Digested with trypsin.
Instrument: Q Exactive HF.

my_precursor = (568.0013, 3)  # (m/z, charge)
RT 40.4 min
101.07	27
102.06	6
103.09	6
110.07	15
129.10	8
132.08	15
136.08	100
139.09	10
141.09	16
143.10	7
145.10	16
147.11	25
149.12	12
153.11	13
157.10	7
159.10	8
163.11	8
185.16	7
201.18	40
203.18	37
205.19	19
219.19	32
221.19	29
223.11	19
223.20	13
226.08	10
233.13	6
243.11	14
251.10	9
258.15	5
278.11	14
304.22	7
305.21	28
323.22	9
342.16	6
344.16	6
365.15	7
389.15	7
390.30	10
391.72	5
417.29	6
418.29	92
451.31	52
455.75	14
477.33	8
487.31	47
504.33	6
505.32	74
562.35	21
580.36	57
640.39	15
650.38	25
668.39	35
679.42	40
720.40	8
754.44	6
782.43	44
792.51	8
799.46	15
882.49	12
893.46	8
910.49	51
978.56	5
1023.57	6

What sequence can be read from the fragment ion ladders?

The precursor at m/z 568.0013 with charge 3+ has a neutral mass of 1700.982 Da.

y series read C-terminus first; origin at water plus a proton (19.018):
y1 451.31: +432.29 = K(+304.21)
y2 580.36: +129.05 = E
y3 679.42: +99.06 = V
y4 792.51: +113.09 = L/I
Spacing between the final y ion and MH+: 909.48 = a gap of unknown composition

b series, N-terminal end first, starting from the mass of a proton (1.007):
b1 418.29: +417.28 = L/I with the terminal +304.21
b2 505.32: +87.03 = S
b3 668.39: +163.07 = Y
b4 782.43: +114.04 = N
b5 910.49: +128.06 = Q
b6 1023.57: +113.08 = L/I
From: last b ion; to: whole peptide (MH+ - H2O); difference: 660.41 = a gap of unknown composition

Peptide match (itraq8)-LSYNQLVEK(itraq8); calc. mass 1700.992 Da. The masses do not tell L from I, so that choice is not read from the ladders.

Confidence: 99%
Explained peaks: y1 +K(itraq8) 451.31 | y2 +E 580.36 | y3 +V 679.42 | y4 +L 792.51 | b1 +(itraq8)-L 418.29 | b2 +S 505.32 | b3 +Y 668.39 | b4 +N 782.43 | b5 +Q 910.49 | b6 +L 1023.57 | y2-H2O 562.35 | b2-H2O 487.31 | b3-H2O 650.38 | b5-NH3 893.46 | a1 390.30 | a2 477.33 | a3 640.39 | a4 754.44 | a5 882.49 | int YN 278.11 | immonium Q 101.07 | immonium E 102.06 | immonium Y 136.08 | intact tag 305.21